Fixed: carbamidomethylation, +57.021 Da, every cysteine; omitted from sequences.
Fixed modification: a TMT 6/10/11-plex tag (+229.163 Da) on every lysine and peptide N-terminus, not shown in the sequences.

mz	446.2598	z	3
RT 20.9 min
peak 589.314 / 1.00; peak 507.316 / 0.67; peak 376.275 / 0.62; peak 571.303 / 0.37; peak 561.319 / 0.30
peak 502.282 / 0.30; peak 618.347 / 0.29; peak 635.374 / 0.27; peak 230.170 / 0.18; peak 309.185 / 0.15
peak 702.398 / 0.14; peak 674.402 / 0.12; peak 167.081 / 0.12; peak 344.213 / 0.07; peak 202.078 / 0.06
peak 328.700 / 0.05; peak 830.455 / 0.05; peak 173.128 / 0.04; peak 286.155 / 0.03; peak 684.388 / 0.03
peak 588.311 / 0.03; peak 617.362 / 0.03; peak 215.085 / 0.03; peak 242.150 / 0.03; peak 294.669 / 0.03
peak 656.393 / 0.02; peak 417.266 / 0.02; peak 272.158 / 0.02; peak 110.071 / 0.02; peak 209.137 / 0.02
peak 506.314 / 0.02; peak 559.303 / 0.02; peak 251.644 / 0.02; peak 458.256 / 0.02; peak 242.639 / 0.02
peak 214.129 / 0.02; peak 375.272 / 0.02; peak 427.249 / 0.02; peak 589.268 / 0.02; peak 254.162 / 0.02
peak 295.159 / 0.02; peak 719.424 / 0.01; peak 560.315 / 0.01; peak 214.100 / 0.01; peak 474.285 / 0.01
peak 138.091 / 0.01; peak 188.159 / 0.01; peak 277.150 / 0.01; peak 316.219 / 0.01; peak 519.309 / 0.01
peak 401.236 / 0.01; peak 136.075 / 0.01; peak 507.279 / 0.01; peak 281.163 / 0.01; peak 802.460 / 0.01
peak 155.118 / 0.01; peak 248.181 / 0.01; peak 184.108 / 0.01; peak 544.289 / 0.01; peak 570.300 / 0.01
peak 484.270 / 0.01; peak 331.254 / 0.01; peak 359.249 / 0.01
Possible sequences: {"NTGSIQMK": 0.99}
Explained intensity: 82%; Observed mass: 1335.758 Da; Order not shown by the fragments: T2-G3
Peak annotations: tag ion at 230.170, int IQ at 242.150, y2++ at 254.162, a1 at 316.219, b1 at 344.213, y1-NH3 at 359.249, y1 at 376.275, a2 at 417.266, b2-H2O at 427.249, a3 at 474.285, b3-H2O at 484.270, b3 at 502.282, y2 at 507.316, a4 at 561.319, b4-H2O at 571.303, b4 at 589.314, y3-H2O at 617.362, y3-NH3 at 618.347, y3 at 635.374, a5 at 674.402, b5-H2O at 684.388, b5 at 702.398, a6 at 802.460, b6 at 830.455

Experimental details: The sample was taken from Chryseobacterium sp. P567. Recorded for this sample: strain: WX1; material: cells; time: 24 h; medium: doxycycline degradation medium. Proteolytic enzyme: trypsin. Fragmentation was carried out by HCD, with Orbitrap Exploris 480 as the instrument.